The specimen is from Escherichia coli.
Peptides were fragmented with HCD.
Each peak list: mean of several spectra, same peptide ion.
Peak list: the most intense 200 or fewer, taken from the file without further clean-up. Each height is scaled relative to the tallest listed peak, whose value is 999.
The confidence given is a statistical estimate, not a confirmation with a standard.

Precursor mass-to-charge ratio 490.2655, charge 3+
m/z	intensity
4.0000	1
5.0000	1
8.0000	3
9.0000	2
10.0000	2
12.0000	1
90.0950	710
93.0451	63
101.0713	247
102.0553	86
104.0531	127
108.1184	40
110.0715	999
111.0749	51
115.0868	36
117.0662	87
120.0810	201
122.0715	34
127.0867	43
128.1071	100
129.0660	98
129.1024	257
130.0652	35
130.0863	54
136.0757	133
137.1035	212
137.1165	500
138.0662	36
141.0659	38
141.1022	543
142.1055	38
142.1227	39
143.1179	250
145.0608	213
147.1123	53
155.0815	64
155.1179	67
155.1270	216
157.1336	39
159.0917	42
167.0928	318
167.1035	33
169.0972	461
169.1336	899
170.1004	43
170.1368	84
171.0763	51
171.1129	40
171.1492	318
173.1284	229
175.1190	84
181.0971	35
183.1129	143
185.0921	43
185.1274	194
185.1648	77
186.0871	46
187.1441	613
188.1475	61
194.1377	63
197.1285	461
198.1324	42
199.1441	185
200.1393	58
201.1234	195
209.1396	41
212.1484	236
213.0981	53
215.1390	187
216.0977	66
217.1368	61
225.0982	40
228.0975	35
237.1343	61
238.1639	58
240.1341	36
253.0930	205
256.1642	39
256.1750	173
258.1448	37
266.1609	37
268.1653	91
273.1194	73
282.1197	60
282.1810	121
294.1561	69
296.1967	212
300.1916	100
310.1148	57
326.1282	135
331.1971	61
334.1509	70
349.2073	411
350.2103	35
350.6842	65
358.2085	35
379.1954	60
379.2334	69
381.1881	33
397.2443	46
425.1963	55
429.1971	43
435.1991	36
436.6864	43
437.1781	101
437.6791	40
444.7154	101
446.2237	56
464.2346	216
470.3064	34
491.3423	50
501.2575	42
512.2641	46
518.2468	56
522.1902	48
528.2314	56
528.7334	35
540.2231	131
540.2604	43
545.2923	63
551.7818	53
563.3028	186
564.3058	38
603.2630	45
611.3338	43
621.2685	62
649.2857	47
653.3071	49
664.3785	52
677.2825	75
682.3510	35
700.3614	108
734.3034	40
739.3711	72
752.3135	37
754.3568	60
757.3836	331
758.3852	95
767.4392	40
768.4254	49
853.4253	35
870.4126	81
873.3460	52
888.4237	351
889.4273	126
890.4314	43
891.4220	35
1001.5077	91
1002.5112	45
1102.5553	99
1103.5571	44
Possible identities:
* APVVTIMGHVDHGK[Label:13C(6)15N(2)]	0.99
Modified residues: a heavy SILAC label on K14; Theoretical neutral mass: 1467.7748 Da; Matched intensity: 41%; Bond coverage: 12 of 13; Protein match: Translation initiation factor IF-2 (infB, P0A705); Residues: 391-404; Protein's organism: Escherichia coli; Order taken from the database: A1-P2
Fragment matches: 155.13 -> y(1)+; 212.15 -> y(2)+; 349.21 -> y(3)+; 464.23 -> y(4)+; 563.30 -> y(5)+; 700.36 -> y(6)+; 350.68 -> y(6)++; 757.38 -> y(7)+; 379.20 -> y(7)++; 888.42 -> y(8)+; 444.72 -> y(8)++; 1001.51 -> y(9)+; 501.26 -> y(9)++; 1102.56 -> y(10)+; 551.78 -> y(10)++; 169.10 -> b(2)+; 268.17 -> b(3)+; 137.12 -> y(1)-H2O+; 194.14 -> y(2)-H2O+; 331.20 -> y(3)-H2O+; 446.22 -> y(4)-H2O+; 545.29 -> y(5)-H2O+; 682.35 -> y(6)-H2O+; 739.37 -> y(7)-H2O+; 870.41 -> y(8)-H2O+; 141.10 -> a(2)+; 282.18 -> int VVT-H2O; 294.16 -> int GHV; 296.20 -> int PVV; 300.19 -> int VVT; 310.11 -> int DHG; 326.13 -> int MGH; 397.24 -> int PVVT; 425.20 -> int MGHV; 104.05 -> Imm-M; 110.07 -> Imm-H; 111.07 -> Imm-H isotope; 142.11 -> a(2)+ isotope; 170.10 -> b(2)+ isotope; 350.21 -> y(3)+ isotope; 564.31 -> y(5)+ isotope; 758.39 -> y(7)+ isotope; 889.43 -> y(8)+ isotope; 890.43 -> y(8)+ 2nd isotope; 891.42 -> y(8)+ 3rd isotope; 1002.51 -> y(9)+ isotope; 1103.56 -> y(10)+ isotope